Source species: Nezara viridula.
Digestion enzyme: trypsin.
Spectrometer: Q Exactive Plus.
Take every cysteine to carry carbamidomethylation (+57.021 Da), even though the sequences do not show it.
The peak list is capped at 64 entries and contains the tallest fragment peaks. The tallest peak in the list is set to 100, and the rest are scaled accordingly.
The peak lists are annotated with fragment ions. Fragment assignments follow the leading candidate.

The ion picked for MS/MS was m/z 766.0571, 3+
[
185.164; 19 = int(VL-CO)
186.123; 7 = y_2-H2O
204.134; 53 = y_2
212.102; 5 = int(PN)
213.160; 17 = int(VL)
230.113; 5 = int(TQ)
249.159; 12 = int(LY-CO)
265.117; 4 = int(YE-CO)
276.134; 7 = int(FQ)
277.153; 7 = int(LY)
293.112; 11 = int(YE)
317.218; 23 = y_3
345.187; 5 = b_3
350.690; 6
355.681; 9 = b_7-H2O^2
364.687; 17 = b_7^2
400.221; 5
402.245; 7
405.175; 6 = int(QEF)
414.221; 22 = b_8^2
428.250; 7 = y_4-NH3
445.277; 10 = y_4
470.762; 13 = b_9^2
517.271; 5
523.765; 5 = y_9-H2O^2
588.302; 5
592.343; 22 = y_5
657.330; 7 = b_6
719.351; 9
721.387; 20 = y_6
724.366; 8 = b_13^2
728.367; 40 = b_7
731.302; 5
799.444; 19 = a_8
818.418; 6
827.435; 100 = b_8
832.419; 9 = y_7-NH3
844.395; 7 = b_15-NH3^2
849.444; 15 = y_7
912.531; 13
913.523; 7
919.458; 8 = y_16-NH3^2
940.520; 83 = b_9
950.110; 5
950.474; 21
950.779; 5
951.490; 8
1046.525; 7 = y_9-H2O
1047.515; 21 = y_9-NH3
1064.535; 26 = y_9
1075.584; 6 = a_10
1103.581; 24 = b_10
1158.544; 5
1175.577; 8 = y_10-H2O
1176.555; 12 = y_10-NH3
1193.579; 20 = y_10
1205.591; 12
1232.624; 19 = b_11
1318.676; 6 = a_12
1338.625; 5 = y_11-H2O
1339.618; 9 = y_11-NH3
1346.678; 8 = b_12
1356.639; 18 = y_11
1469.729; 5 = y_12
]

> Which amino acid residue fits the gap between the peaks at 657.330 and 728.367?
The step is 71.037; alanine (A) has residue mass 71.037 and matches it.

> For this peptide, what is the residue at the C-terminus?
Residue: lysine (K).

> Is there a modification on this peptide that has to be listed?
The answer is no.

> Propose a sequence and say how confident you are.
#1 TSRPNTAVLYENTQEFQIGK: very high

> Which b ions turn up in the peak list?
b3, b6, b7, b8, b9, b10, b11, b12 and b13.

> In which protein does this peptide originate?
transketolase (NEZAVI_LOCUS4462, A0A9P0EC84), residues 472 to 491.

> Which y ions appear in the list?
y2, y3, y4, y5, y6, y7, y9, y10, y11 and y12.